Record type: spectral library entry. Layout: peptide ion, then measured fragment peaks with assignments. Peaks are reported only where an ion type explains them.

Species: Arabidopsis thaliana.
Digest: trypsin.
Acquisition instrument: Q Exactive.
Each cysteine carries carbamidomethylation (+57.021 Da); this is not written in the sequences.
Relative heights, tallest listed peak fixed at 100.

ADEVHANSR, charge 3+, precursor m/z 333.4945
#1 158.093[19.90] <y1-NH3>
#2 159.077[15.65] <a2>
#3 175.120[63.33] <y1>
#4 292.650[86.13] <y5^2>
#5 342.184[18.65] <y6^2>
#6 376.194[25.45] <y3>
#7 397.702[15.95] <y7-H2O^2>
#8 447.234[100.00] <y4>
#9 584.294[70.08] <y5>
#10 683.361[16.09] <y6>
Confidence in the match: secure, 99%

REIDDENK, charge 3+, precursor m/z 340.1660
#1 129.103[100.00] <y1-H2O>
#2 130.087[27.31] <y1-NH3>
#3 147.113[43.36] <y1>
#4 258.156[15.31] <a2>
#5 261.157[18.00] <y2>
#6 286.152[71.20] <b2>
#7 371.241[33.50] <a3>
#8 372.190[15.97] <y3-H2O>
#9 399.237[30.57] <b3>
Confidence in the match: secure, 99%

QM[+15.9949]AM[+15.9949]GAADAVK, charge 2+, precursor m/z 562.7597
#1 129.103[99.27] <y1-H2O>
#2 130.087[48.74] <y1-NH3>
#3 147.114[100.00] <y1>
#4 246.183[25.70] <y2>
#5 259.076[21.60] <b2-NH3>
#6 317.220[28.98] <y3>
#7 330.113[34.00] <b3-NH3>
#8 503.279[17.28] <y5>
#9 553.755[15.37] <p-H2O^2>
#10 631.346[40.09] <y7>
#11 849.412[18.19] <y9>
Confidence in the match: secure, 99%

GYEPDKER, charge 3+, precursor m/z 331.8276
#1 136.077[100.00] <imm. Y>
#2 158.094[3.69] <y1-NH3>
#3 175.120[32.67] <y1>
#4 193.098[60.21] <a2>
#5 208.120[4.67] <y3-NH3^2>
#6 216.633[3.72] <y3^2>
#7 221.094[4.47] <b2>
#8 244.130[3.52] <internal DK>
#9 286.154[5.50] <y2-H2O>
#10 304.163[24.12] <y2>
#11 322.673[24.54] <y5^2>
#12 378.190[62.35] <y6-H2O^2>
#13 415.233[2.85] <y3-NH3>
#14 432.259[23.93] <y3>
#15 530.260[4.89] <y4-NH3>
#16 547.287[28.64] <y4>
#17 644.343[9.43] <y5>
Confidence in the match: secure, 99%

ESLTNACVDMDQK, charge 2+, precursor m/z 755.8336
#1 129.103[26.32] <y1-H2O>
#2 147.114[24.95] <y1>
#3 187.145[14.59] <internal LT-CO>
#4 189.090[19.02] <a2>
#5 199.072[68.44] <b2-H2O>
#6 215.140[20.02] <internal LT>
#7 216.098[22.52] <internal TN>
#8 217.083[40.99] <b2>
#9 257.162[24.48] <y2-H2O>
#10 258.145[50.73] <y2-NH3>
#11 275.173[52.44] <y2>
#12 287.137[23.79] <internal TNA>
#13 312.157[49.12] <b3-H2O>
#14 375.134[24.53] <internal CVD>
#15 390.201[46.38] <y3>
#16 413.205[34.52] <b4-H2O>
#17 521.241[58.83] <y4>
#18 598.288[35.38] <b6-H2O>
#19 636.269[94.51] <y5>
#20 735.337[55.46] <y6>
#21 895.370[100.00] <y7>
#22 966.406[80.78] <y8>
#23 1063.429[13.24] <y9-NH3>
#24 1080.451[76.14] <y9>
#25 1181.500[60.34] <y10>
Confidence in the match: secure, 99%

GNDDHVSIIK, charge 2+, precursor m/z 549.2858
#1 129.103[73.44] <y1-H2O>
#2 130.087[91.06] <y1-NH3>
#3 147.114[100.00] <y1>
#4 172.072[20.47] <b2>
#5 201.124[16.32] <internal SI>
#6 209.141[38.38] <internal HV-CO>
#7 237.136[25.98] <internal HV>
#8 260.198[42.41] <y2>
#9 460.316[28.49] <y4>
#10 539.187[28.74] <b5>
#11 559.384[17.77] <y5>
#12 610.259[18.73] <a6>
#13 638.254[37.50] <b6>
#14 696.444[19.80] <y6>
#15 707.277[30.59] <b7-H2O>
#16 725.288[53.32] <b7>
#17 820.364[45.90] <b8-H2O>
#18 838.374[39.18] <b8>
#19 926.498[18.41] <y8>
Confidence in the match: secure, 99%